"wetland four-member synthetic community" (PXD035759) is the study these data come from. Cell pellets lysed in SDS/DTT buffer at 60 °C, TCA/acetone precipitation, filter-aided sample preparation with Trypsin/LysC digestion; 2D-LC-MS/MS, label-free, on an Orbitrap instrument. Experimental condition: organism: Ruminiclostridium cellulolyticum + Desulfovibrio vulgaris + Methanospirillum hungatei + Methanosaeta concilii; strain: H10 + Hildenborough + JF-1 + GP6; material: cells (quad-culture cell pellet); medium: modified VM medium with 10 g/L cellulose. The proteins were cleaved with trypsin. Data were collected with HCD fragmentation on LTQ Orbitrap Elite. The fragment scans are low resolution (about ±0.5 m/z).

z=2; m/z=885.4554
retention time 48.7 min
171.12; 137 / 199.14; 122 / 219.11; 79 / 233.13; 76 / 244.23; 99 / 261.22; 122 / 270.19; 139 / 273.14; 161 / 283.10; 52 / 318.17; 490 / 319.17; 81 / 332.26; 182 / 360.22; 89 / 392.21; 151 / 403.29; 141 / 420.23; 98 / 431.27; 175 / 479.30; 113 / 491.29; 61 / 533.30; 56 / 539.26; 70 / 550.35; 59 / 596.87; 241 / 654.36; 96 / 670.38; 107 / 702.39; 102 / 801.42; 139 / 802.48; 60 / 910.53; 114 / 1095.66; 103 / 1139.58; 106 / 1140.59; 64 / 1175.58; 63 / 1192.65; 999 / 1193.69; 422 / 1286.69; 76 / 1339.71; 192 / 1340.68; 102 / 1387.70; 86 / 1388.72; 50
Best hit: VAFLFPGQGAQYVGMGK
Confidence in the match: 98%
Next best: none found
Precursor error: -0.5 ppm; Share of listed intensity explained: 62%; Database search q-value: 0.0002; Species: Ruminiclostridium cellulolyticum; Precursor neutral mass: 1768.896 Da
Ions assigned:
* 171.12 = b_2
* 318.17 = b_3
* 392.21 = y_4
* 403.29 = a_4
* 431.27 = b_4
* 491.29 = y_5
* 550.35 = a_5
* 596.87 = y_12++
* 654.36 = y_6
* 670.38 = y_13++
* 910.53 = y_9
* 1095.66 = y_11
* 1175.58 = y_12-NH3
* 1192.65 = y_12
* 1193.69 = y_12 isotope
* 1339.71 = y_13
* 1340.68 = y_13 isotope